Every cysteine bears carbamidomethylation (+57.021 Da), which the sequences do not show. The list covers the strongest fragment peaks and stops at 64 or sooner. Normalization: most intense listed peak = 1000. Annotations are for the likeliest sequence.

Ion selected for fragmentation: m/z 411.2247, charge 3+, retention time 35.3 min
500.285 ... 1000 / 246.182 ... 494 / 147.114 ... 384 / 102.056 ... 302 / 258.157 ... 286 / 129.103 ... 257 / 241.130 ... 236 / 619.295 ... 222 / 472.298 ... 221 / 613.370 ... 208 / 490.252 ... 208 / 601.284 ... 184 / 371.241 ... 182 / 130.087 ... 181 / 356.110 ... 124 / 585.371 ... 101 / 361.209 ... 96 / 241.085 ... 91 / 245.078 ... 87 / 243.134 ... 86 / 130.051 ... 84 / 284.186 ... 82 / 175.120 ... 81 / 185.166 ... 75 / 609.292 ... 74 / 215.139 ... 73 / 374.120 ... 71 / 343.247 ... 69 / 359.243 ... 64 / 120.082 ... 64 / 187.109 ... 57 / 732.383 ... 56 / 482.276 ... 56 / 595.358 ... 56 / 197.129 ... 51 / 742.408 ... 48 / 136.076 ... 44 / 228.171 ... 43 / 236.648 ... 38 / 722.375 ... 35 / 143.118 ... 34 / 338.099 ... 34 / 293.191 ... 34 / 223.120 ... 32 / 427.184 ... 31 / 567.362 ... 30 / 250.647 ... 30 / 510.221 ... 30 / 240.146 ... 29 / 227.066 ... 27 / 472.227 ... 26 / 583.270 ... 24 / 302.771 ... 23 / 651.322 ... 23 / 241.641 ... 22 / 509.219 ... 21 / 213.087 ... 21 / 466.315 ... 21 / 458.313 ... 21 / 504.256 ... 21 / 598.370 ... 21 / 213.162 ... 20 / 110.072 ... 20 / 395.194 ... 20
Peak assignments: 147.114 [y1 +K], 246.182 [y2 +V], 361.209 [y3 +D], 490.252 [y4 +E], 619.295 [y5 +E], 732.383 [y6 +L], 258.157 [b2 +TR], 371.241 [b3 +L], 500.285 [b4 +E], 250.647 [b4^2], 613.370 [b5 +L], 742.408 [b6 +E], 129.103 [y1-H2O], 130.087 [y1-NH3], 228.171 [y2-H2O], 601.284 [y5-H2O], 240.146 [b2-H2O], 241.130 [b2-NH3], 482.276 [b4-H2O], 241.641 [b4-H2O^2], 595.358 [b5-H2O], 343.247 [a3], 585.371 [a5], 215.139 [internal-LE-CO], 227.066 [internal-ED-H2O], 243.134 [internal-LE], 245.078 [internal-ED], 356.110 [internal-EED-H2O], 374.120 [internal-EED], 102.056 [Imm-E]
Top candidate: TRLELEEDVK (99%)
Elemental formula: C52H90N14O20
Calculated monoisotopic mass: 1230.6456 Da
Explained intensity: 77%
Bonds covered: 8 of 9
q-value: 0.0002
Residues whose order the peaks leave open: T1-R2

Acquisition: Organisms in this study: Mus musculus and Rattus norvegicus. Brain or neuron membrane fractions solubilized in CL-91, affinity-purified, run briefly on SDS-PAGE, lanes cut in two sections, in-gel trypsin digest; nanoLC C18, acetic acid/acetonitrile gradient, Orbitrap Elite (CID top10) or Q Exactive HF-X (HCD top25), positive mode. Cleavage enzyme: trypsin. The data were collected using HCD fragmentation.